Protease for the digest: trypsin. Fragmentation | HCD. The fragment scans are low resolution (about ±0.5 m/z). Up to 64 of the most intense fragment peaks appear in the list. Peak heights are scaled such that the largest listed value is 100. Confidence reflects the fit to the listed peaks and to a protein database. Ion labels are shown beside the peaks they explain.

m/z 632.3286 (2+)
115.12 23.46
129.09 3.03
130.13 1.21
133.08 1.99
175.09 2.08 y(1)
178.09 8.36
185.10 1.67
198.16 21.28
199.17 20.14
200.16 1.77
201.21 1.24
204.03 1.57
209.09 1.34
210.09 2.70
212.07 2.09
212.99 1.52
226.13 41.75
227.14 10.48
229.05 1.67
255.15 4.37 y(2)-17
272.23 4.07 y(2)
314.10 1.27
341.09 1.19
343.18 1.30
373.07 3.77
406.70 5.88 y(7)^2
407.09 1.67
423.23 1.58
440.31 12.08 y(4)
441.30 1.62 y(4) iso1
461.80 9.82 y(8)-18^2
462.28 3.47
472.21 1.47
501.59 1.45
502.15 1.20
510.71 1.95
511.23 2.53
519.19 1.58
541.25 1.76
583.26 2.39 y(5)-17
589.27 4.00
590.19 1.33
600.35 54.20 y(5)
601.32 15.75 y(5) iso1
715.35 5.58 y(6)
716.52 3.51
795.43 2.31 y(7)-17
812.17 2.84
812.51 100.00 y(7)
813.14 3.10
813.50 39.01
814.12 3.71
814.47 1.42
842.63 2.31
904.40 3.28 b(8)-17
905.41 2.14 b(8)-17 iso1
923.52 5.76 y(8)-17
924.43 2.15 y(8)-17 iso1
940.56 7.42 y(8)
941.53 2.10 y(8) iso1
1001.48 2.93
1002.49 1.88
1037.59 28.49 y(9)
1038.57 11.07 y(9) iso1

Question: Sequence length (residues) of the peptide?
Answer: It has 11 residues.

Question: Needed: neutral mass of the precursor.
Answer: Result 1262.643 Da; calc: (m/z − 1.00728) × 2.

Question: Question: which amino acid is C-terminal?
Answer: R (arginine).

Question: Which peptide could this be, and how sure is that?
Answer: LLPQPDC(cam)PAPR, probability 99%

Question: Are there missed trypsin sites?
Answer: It has none.

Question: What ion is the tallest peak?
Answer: The signal at m/z 812.51 is annotated y(7): the last 7 residues (PDCPAPR), charge 1+.

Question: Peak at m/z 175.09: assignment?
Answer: It is y(1) at m/z 175.09: the last residue (R), charge 1+.